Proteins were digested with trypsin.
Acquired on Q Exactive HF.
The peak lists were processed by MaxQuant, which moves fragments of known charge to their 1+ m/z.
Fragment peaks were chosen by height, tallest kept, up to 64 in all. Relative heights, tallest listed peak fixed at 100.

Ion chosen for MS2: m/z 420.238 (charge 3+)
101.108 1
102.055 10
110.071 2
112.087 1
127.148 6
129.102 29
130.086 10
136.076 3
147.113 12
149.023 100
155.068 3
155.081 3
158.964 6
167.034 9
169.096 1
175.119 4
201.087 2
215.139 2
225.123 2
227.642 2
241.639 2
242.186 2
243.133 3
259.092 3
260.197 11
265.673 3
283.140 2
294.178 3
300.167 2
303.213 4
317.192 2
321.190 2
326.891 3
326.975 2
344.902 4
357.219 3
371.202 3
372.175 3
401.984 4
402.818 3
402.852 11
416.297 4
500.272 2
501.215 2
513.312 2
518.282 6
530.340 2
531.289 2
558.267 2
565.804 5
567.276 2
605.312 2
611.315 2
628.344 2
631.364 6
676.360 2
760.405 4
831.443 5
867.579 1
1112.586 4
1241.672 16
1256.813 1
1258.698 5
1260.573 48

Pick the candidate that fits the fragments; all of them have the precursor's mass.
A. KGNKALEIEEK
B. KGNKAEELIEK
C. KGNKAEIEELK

Best fit: C
Match counts for b and y ions: 7 for A, 8 for B and 10 for C.

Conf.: 0.99
Matched peaks:
a1: 101.11
imm(E): 102.06
y1-H2O: 129.10
y1-NH3: 130.09
y1: 147.11
b2-NH3: 169.10
b5-NH3^2+: 241.64
y2-H2O: 242.19
y2: 260.20
b3-NH3: 283.14
b3: 300.17
y4-H2O: 500.27
y4: 518.28
y10^2+: 565.80
b6-NH3: 611.32
b6: 628.34
y5: 631.36
y6: 760.41
y7: 831.44
b10: 1112.59
prec: 1258.70